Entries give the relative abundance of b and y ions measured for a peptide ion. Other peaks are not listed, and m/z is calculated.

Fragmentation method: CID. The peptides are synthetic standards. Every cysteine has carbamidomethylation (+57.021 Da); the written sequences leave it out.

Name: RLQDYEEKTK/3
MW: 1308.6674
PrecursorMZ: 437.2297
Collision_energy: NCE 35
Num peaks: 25
135.600 120 b2++
147.113 30 y1
188.631 20 y3++
248.160 40 y2
253.153 20 y4++
257.143 20 b4++
270.192 70 b2
338.674 10 b5++
376.255 50 y3
398.251 90 b3
399.206 719 y6++
403.196 20 b6++
456.719 20 y7++
505.298 250 y4
513.278 999 b4
520.748 20 y8++
531.764 30 b8++
577.290 20 y9++
582.288 130 b9++
634.341 210 y5
676.341 110 b5
797.404 20 y6
805.384 60 b6
912.431 10 y7
934.427 20 b7

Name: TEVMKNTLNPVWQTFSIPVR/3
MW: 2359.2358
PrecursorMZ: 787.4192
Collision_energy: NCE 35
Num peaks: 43
231.098 30 b2
330.166 40 b3
359.716 10 y6++
371.240 999 y3
402.700 10 b7++
459.242 20 b8++
461.206 60 b4
474.269 30 y8++
484.324 470 y4
516.263 70 b9++
564.790 210 b10++
567.309 220 y9++
571.356 739 y5
589.301 30 b5
614.324 300 b11++
665.369 889 y11++
703.344 40 b6
707.363 370 b12++
718.425 529 y6
722.391 250 y12++
771.393 360 b13++
778.933 250 y13++
804.392 90 b7
819.472 460 y7
821.917 260 b14++
829.457 50 y14++
886.478 370 y15++
895.451 390 b15++
917.476 280 b8
938.967 549 b16++
947.531 420 y8
950.526 50 y16++
995.509 769 b17++
1016.046 30 y17++
1031.519 699 b9
1044.035 20 b18++
1065.580 140 y18++
1093.569 90 b19++
1133.610 450 y9
1227.640 260 b11
1232.679 30 y10
1329.731 70 y11
1413.719 40 b12

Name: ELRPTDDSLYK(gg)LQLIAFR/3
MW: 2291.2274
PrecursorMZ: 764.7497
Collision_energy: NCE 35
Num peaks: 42
243.134 50 b2
299.171 10 b5++
322.187 200 y2
356.685 160 b6++
374.229 10 y6++
393.224 659 y3
399.235 140 b3
430.771 10 y7++
457.714 20 b8++
496.288 10 b4
506.309 689 y4
514.256 60 b9++
551.840 180 y8++
595.788 110 b10++
597.336 170 b5
619.393 679 y5
633.372 310 y9++
689.914 50 y10++
712.362 160 b6
716.857 250 b11++
733.430 160 y11++
747.451 959 y6
773.399 80 b12++
790.943 70 y12++
827.389 210 b7
837.428 270 b13++
848.457 10 y13++
860.535 999 y7
893.970 140 b14++
898.981 40 y14++
914.421 170 b8
947.507 60 y15++
950.512 180 b15++
986.031 110 b16++
1025.558 20 y16++
1027.505 629 b9
1059.565 220 b17++
1102.673 190 y8
1190.569 669 b10
1265.736 70 y9
1432.707 20 b11
1545.791 20 b12

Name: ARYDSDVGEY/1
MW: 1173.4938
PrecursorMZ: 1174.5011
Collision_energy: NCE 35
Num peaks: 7
391.209 10 b3
506.236 360 b4
593.268 40 b5
708.295 999 b6
807.363 80 b7
864.385 70 b8
993.427 430 b9

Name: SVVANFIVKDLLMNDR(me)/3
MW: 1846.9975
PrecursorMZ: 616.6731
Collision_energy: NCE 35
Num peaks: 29
187.108 30 b2
189.135 10 y1
275.126 10 y4++
286.176 20 b3
304.162 20 y2
331.668 40 y5++
357.213 10 b4
388.210 10 y6++
418.204 160 y3
471.256 10 b5
479.790 10 b9++
509.771 40 y8++
537.303 110 b10++
549.245 440 y4
559.305 50 y9++
593.845 270 b11++
650.387 270 b12++
662.329 190 y5
689.382 10 y11++
715.907 110 b13++
746.403 60 y12++
772.929 20 b14++
775.413 10 y6
781.922 100 y13++
830.477 20 b8
831.456 999 y14++
890.440 20 y7
1073.599 80 b10
1186.683 50 b11

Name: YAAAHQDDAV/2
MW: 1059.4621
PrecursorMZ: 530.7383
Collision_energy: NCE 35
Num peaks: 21
189.123 40 y2
235.108 140 b2
304.150 20 y3
306.145 30 b3
342.651 170 y6++
377.182 20 b4
379.167 20 b7++
413.688 260 y8++
419.177 20 y4
436.680 320 b8++
449.207 70 y9++
472.199 999 b9++
514.241 110 b5
547.236 20 y5
642.299 40 b6
755.332 50 y7
757.326 40 b7
826.369 280 y8
872.353 220 b8
897.406 30 y9
943.390 360 b9

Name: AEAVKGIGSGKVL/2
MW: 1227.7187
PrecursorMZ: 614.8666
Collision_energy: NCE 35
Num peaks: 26
201.087 100 b2
231.170 40 y2
272.124 180 b3
359.265 20 y3
371.193 100 b4
416.287 20 y4
429.774 60 y9++
435.738 20 b10++
479.308 40 y10++
499.287 100 b5
503.319 20 y5
514.827 280 y11++
549.319 999 b12++
556.309 40 b6
560.340 140 y6
579.348 30 y12++
669.393 170 b7
673.424 20 y7
726.414 40 b8
730.446 250 y8
813.446 50 b9
858.541 160 y9
870.468 70 b10
957.609 40 y10
998.563 210 b11
1028.646 40 y11

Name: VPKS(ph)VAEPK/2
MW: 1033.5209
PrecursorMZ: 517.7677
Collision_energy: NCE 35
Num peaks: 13
197.128 10 b2
244.166 180 y2
325.223 30 b3
355.660 30 y6++
373.208 20 y3
419.707 180 y7++
444.245 20 y4
468.234 999 y8++
543.314 20 y5
662.327 30 b6
710.312 30 y6
791.370 160 b7
838.407 20 y7

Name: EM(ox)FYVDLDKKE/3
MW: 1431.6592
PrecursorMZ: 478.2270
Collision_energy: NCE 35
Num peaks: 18
148.060 10 y1
202.629 10 y3++
260.142 40 y4++
316.684 100 y5++
374.198 599 y6++
404.250 40 y3
424.154 500 b3
505.264 440 y8++
519.277 30 y4
578.798 999 y9++
579.263 699 b9++
587.217 10 b4
632.361 30 y5
643.310 50 b10++
652.316 10 y10++
747.388 20 y6
801.312 10 b6
846.457 10 y7